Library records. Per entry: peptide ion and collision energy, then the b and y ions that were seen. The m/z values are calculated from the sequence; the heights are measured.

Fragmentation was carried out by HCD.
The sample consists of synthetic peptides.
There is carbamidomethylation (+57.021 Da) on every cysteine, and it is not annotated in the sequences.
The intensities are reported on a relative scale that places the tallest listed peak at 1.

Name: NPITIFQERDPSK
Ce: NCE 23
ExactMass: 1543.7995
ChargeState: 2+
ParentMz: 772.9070
mz_values: [331.198,715.886,1006.495,1119.579,1214.616,1220.627]
intensity_values: [1.000,0.250,0.500,0.250,1.000,0.500]
assignment: ["y3","y12^2","y8","y9","b10","y10"]

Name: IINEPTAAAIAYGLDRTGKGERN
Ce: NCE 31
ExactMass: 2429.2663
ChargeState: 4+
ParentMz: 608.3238
mz_values: [133.061,227.175,289.162,341.218,455.901,459.249,470.261,479.580,516.763,517.274,564.632,573.305,588.311,601.815,603.321,654.345,683.347,697.359,718.866,735.373,739.398,775.408,810.436,810.926,846.445,881.473,881.963,932.487,981.014,1045.535,1065.594]
intensity_values: [0.278,0.278,0.028,0.097,0.042,0.069,0.069,0.028,0.028,0.042,0.056,0.056,0.042,0.333,0.083,1.000,0.500,0.042,0.556,0.028,0.083,0.319,0.097,0.292,0.292,0.097,0.236,0.139,0.583,0.028,0.028]
assignment: ["y1","b2","y2","b3","y12^3","y8^2","b4","y13^3","y9^2","y14^3","y16^3","y10^2","y17^3","y11^2","y5","y19^3","y12^2","y20^3","y13^2","y21^3","b7","y14^2","b8","y15^2","y16^2","b9","y17^2","y18^2","y19^2","y20^2","b11"]

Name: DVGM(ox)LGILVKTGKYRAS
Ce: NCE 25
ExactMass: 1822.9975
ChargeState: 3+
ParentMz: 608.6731
mz_values: [106.050,215.103,272.124,391.711,419.159,455.759,496.251,505.293,532.244,561.835,618.377,646.888,681.368,702.349,703.430,776.948,782.416,805.458,815.433,859.985,910.510]
intensity_values: [0.070,0.210,0.070,0.020,0.090,0.040,0.010,0.030,0.040,0.060,0.030,0.350,0.020,0.010,0.330,0.060,0.030,1.000,0.020,0.050,0.010]
assignment: ["y1","b2","b3","y7^2","b4","y8^2","y4","y9^2","b5","y10^2","y11^2","y12^2","y6","b7","y13^2","y14^2","y7","y15^2","b8","b16^2","y8"]

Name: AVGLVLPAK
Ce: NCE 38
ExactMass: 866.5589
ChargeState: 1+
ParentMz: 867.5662
mz_values: [147.113,171.113,218.150,228.134,315.203,341.218,428.287,440.287,527.355,553.371]
intensity_values: [0.290,0.300,0.300,0.750,1.000,0.940,0.240,0.140,0.020,0.010]
assignment: ["y1","b2","y2","b3","y3","b4","y4","b5","y5","b6"]

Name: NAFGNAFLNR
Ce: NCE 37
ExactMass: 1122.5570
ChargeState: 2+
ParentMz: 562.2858
mz_values: [175.119,186.087,289.162,333.156,390.177,402.246,549.314,620.352,734.394,791.416,938.484,949.453,1009.521]
intensity_values: [0.240,0.290,0.100,0.170,0.070,0.170,0.270,0.250,0.230,1.000,0.530,0.010,0.030]
assignment: ["y1","b2","y2","b3","b4","y3","y4","y5","y6","y7","y8","b9","y9"]

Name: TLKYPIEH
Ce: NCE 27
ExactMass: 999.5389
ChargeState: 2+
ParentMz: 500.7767
mz_values: [156.077,215.139,285.119,343.234,393.711,398.203,450.253,495.256,506.297,603.350,658.320,716.434,786.414,845.477,899.499]
intensity_values: [0.700,0.310,0.220,0.140,1.000,0.030,0.180,0.910,0.380,0.030,0.860,0.060,0.730,0.170,0.020]
assignment: ["y1","b2","y2","b3","y6^2","y3","y7^2","y4","b4","b5","y5","b6","y6","b7","y7"]

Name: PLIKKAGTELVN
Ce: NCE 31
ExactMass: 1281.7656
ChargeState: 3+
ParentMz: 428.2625
mz_values: [133.061,211.144,232.129,324.228,405.266,469.787,526.329,575.863,651.455,809.524,938.567,1051.651]
intensity_values: [1.000,0.400,0.040,0.060,0.010,0.170,0.340,0.050,0.010,0.020,0.030,0.030]
assignment: ["y1","b2","y2","b3","b8^2","b9^2","b10^2","b11^2","b6","b8","b9","b10"]

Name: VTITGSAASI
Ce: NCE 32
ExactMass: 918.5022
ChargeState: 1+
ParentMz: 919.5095
mz_values: [132.102,201.123,219.134,290.171,314.207,361.208,415.255,448.240,472.277,559.309,606.309,630.346,701.383,719.393,788.415]
intensity_values: [0.059,1.000,0.515,0.235,0.265,0.088,0.706,0.088,0.250,0.221,0.397,0.427,0.456,0.103,0.103]
assignment: ["y1","b2","y2","y3","b3","y4","b4","y5","b5","b6","y7","b7","b8","y8","b9"]

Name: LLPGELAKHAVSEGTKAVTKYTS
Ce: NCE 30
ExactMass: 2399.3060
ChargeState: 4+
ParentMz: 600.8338
mz_values: [106.050,207.098,227.175,370.161,449.256,498.256,526.942,528.290,593.320,599.304,601.344,631.014,636.328,674.029,685.862,693.036,698.372,721.380,725.387,763.081,769.409,789.910,853.957,889.476]
intensity_values: [0.028,0.097,0.278,0.028,0.014,0.014,0.097,0.056,0.014,0.042,0.056,0.028,0.042,0.028,0.028,0.125,0.028,0.056,1.000,0.014,0.042,0.042,0.014,0.014]
assignment: ["y1","y2","b2","y3","y8^2","y4","y15^3","y10^2","y17^3","y5","b18^3","y18^3","y12^2","y19^3","y13^2","y20^3","y6","y14^2","y21^3","y22^3","y7","y15^2","y16^2","y17^2"]

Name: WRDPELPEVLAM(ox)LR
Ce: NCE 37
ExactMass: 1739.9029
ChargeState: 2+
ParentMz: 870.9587
mz_values: [175.119,288.203,343.188,458.215,561.783,618.325,684.310,718.428,797.394,944.523,1023.489,1122.558,1235.642,1283.703,1306.679]
intensity_values: [0.442,0.116,0.326,1.000,0.116,0.035,0.267,0.047,0.279,0.163,0.302,0.163,0.058,0.116,0.047]
assignment: ["y1","y2","b2","b3","b9^2","b10^2","b5","y6","b6","y8","b8","b9","b10","y11","b11"]

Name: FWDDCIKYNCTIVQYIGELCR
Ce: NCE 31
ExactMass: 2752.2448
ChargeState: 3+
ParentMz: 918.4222
mz_values: [175.119,334.155,335.150,448.234,449.182,564.209,577.276,621.766,634.298,701.781,724.240,747.382,752.305,808.847,837.324,858.381,910.445,958.971,965.419,1038.504,1095.529,1128.482,1137.572,1153.516,1210.556,1242.525,1250.656,1351.704]
intensity_values: [0.110,0.260,0.140,0.180,0.090,0.080,0.120,0.050,1.000,0.030,0.040,0.650,0.040,0.010,0.120,0.010,0.820,0.050,0.030,0.580,0.010,0.050,0.520,0.040,0.040,0.040,0.090,0.040]
assignment: ["y1","b2","y2","y3","b3","b4","y4","b9^2","y5","b10^2","b5","y6","b11^2","b12^2","b6","b13^2","y7","y15^2","b7","y8","y17^2","b8","y9","b18^2","y19^2","b9","y10","y11"]

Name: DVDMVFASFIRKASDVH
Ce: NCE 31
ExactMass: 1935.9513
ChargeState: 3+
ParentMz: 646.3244
mz_values: [156.077,215.103,255.145,330.130,370.172,457.204,461.170,528.241,536.799,560.238,580.315,615.833,656.336,689.367,738.902,784.401,804.422,812.437,841.914,861.935,925.521,1072.590,1159.622,1230.659,1377.727,1567.794]
intensity_values: [0.740,0.510,0.410,1.000,0.020,0.050,0.240,0.030,0.030,0.060,0.110,0.250,0.020,0.960,0.520,0.010,0.220,0.020,0.010,0.730,0.020,0.010,0.030,0.030,0.020,0.030]
assignment: ["y1","b2","y2","b3","y3","y4","b4","y5","y9^2","b5","y10^2","y11^2","y6","y12^2","y13^2","b14^2","y14^2","y7","b15^2","y15^2","y8","y9","y10","y11","y12","b14"]